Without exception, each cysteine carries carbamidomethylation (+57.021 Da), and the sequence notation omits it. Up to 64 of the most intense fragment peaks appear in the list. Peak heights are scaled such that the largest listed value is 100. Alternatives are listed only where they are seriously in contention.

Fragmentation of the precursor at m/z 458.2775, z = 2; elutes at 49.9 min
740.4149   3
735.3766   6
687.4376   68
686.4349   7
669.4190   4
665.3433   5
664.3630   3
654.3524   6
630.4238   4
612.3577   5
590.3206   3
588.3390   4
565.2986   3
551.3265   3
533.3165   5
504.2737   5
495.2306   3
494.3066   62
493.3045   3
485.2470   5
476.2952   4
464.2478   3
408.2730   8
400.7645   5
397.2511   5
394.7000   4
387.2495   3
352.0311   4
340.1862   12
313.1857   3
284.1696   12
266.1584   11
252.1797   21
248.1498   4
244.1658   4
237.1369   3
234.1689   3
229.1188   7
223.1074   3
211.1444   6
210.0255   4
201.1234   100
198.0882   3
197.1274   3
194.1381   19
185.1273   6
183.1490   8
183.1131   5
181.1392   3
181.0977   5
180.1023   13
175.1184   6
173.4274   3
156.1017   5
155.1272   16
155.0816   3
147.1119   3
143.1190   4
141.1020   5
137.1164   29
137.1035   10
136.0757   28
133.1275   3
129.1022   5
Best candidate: DIGK(+8)PIEK(+8) [almost certain]
Precursor mass error: -0.4 ppm
Source protein: Endothelial differentiation-related factor 1 (EDF1, O60869)
Organism: Homo sapiens
Measured neutral mass: 914.540 Da
Assigned peaks: a2 201.12, y6 687.44, y4 494.31, y1-18 137.12, internal GK(+8) 194.14, y1 155.13, internal PIE 340.19, y2 284.17, y2-18 266.16, internal PI-28 183.15, b2 229.12, internal PI 211.14, y7^2+ 400.76, y3 397.25, y4-18 476.30, internal K(+8)P 234.17

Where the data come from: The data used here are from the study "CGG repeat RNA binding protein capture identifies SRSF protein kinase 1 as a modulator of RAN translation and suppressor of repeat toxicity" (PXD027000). The sample was sourced from Homo sapiens. Sample details: strain: HEK293T; material: cells; extract: FLAG pull-down of PP7-tagged RNA. Digestion was done with trypsin. Fragmentation by HCD; spectra measured on Orbitrap Fusion.